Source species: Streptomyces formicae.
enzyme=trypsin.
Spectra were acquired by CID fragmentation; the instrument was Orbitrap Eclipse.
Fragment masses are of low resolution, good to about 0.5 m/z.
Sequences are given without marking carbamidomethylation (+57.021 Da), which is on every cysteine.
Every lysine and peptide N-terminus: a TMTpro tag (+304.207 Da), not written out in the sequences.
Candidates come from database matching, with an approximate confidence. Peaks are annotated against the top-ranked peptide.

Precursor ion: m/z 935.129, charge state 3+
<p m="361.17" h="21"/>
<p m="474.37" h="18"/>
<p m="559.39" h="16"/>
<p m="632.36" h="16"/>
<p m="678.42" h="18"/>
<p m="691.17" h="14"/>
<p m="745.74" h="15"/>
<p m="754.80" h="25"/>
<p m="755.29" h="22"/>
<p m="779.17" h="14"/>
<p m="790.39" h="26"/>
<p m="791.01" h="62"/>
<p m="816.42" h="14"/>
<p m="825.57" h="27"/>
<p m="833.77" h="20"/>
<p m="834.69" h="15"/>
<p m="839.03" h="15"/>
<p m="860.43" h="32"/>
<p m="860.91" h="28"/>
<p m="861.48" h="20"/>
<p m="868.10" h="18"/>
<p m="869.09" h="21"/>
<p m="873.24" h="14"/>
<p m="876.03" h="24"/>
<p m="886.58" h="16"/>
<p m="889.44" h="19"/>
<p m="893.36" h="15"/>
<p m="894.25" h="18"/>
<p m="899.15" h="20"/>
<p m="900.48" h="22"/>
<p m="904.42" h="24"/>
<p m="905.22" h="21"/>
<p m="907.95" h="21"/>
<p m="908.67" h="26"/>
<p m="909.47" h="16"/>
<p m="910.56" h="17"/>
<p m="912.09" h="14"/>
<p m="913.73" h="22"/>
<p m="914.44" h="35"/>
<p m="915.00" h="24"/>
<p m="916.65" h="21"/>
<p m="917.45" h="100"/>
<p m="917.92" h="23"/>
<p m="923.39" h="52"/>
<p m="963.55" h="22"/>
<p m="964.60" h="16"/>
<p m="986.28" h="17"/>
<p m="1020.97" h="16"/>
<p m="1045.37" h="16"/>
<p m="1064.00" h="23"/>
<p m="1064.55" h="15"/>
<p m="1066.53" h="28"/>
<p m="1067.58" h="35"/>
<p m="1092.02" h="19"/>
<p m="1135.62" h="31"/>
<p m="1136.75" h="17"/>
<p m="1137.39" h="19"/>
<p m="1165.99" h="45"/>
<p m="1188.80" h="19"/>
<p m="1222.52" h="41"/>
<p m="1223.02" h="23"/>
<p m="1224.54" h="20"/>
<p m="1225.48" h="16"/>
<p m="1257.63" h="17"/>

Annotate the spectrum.
y3 (361.17), y4 (474.37), y6 (678.42), y10 (1066.53), y11 (1137.39), y12 (1224.54), b3 (632.36), b5 (816.42), b6 (963.55), b7 (1064.55), b8 (1135.62), b12²⁺ (790.39), b19²⁺ (1092.02), b20²⁺ (1165.99), b21²⁺ (1222.52), b22²⁺ (1257.63), b14-H2O²⁺ (860.43), b6 M+1 (964.60), b8 M+1 (1136.75), y12 M+1 (1225.48)

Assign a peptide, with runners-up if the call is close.
DIVIAFTADEEASAEDGSGFLADR, very strong

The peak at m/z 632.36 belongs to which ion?
The peak at m/z 632.36 is assigned to b3, which represents the first 3 residues (DIV), charge 1+.